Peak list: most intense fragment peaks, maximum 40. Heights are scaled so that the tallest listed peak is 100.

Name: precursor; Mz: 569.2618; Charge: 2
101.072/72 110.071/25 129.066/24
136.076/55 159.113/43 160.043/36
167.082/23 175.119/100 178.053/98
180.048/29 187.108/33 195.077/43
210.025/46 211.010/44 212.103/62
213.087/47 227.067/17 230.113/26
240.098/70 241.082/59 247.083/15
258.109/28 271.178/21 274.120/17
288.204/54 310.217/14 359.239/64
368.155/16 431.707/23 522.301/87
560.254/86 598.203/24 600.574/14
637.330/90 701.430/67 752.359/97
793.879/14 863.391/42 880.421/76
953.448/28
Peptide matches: {"QEQDDYALR": "99%"}
PTMs: none
Molecular formula: C47H72N14O19
Intensity explained: 60%
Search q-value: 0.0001
Order not fixed by the main ion series: Q1-E2
Assignments: 175.119 y1, 288.204 y2, 359.239 y3, 522.301 y4, 637.330 y5, 752.359 y6, 880.421 y7, 258.109 b2, 271.178 y2-NH3, 863.391 y7-NH3, 431.707 y7-H2O^2+, 240.098 b2-H2O, 241.082 b2-NH3, 368.155 b3-H2O, 598.203 b5-H2O, 101.072 a1, 230.113 a2, 560.254 precursor-H2O^2+, 136.076 Imm-Y

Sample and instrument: Proteolysis: trypsin. MS/MS on Q Exactive, fragmentation by HCD.